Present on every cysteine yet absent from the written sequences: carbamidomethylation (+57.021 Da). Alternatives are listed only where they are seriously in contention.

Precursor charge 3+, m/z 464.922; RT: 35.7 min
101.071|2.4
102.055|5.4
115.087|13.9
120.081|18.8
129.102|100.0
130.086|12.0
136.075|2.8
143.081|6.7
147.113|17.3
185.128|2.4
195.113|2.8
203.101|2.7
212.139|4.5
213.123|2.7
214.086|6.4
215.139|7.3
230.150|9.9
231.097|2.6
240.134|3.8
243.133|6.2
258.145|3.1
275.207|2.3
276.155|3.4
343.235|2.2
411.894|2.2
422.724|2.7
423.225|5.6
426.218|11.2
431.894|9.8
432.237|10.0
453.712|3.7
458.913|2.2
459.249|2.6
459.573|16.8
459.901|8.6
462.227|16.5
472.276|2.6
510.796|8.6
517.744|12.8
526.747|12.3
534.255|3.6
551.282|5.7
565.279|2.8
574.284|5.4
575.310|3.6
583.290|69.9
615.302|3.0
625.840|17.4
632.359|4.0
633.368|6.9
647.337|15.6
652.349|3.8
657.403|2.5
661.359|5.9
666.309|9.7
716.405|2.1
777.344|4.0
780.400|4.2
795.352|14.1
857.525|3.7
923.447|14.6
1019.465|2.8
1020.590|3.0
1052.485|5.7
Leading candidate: AATEYSLKRPEK
Match confidence: 0.99
Mods: none
Calculated mass: 1391.7409 Da
Share of listed intensity explained: 37%
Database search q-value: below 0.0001
Observed mass: 1391.744 Da
Ion assignments:
| m/z | ion |
|---|---|
| 147.113 | y_1 |
| 276.155 | y_2 |
| 657.403 | y_5 |
| 857.525 | y_7 |
| 1020.590 | y_8 |
| 510.796 | y_8^2+ |
| 625.840 | y_10^2+ |
| 661.359 | y_11^2+ |
| 143.081 | b_2 |
| 129.102 | y_1-H2O |
| 130.086 | y_1-NH3 |
| 258.145 | y_2-H2O |
| 652.349 | y_11-H2O^2+ |
| 115.087 | a_2 |
| 458.913 | parent-H2O^3+ |
| 459.249 | parent-NH3^3+ |
| 102.055 | Imm-E |
| 136.075 | Imm-Y |
Probably co-isolated: TKLEKEDQFEK [z=3] - b_2 230.150, b_3 343.235, y_3 423.225, b_4 472.276, y_4 551.282, y_5 666.309, y_6 795.352, y_7 923.447, y_8 1052.485

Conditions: enzyme=trypsin. Measured on Orbitrap Exploris 480 (HCD).